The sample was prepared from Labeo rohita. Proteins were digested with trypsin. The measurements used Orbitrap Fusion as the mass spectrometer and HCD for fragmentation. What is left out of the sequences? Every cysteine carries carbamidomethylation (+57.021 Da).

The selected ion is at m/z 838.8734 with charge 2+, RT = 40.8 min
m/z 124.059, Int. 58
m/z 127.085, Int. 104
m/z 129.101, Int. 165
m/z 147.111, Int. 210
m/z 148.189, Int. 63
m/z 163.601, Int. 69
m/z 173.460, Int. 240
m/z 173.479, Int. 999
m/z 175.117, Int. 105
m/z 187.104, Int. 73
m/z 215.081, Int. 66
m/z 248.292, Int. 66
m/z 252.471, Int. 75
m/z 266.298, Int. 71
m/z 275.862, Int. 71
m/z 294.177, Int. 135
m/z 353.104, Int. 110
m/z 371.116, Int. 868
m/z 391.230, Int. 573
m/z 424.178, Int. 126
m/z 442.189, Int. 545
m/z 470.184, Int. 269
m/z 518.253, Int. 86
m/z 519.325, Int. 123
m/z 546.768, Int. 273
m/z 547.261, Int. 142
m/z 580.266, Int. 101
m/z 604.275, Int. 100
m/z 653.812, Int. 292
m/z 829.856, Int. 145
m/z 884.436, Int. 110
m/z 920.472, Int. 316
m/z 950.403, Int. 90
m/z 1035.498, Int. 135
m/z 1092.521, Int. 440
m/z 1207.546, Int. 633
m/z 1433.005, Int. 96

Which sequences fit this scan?
* (pyro)-QGSDVDGDGSEQKPFK [high, 99%]

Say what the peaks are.
ion	m/z
y1-H2O	129.101
y1	147.111
y2	294.177
b4-H2O	353.104
b4	371.116
y3	391.230
a5	442.189
b5	470.184
y9^2+	518.253
y4	519.325
y10^2+	546.768
y11^2+	604.275
y12^2+	653.812
p-H2O^2+	829.856
y8	920.472
y9	1035.498
y10	1092.521
y11	1207.546

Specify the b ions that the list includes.
b4 and b5.

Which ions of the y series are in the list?
y1, y2, y3, y4, y8, y9, y10, y11 and y12.

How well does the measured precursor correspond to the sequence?
Since the calculated m/z is 838.8736, the error works out to -0.2 ppm.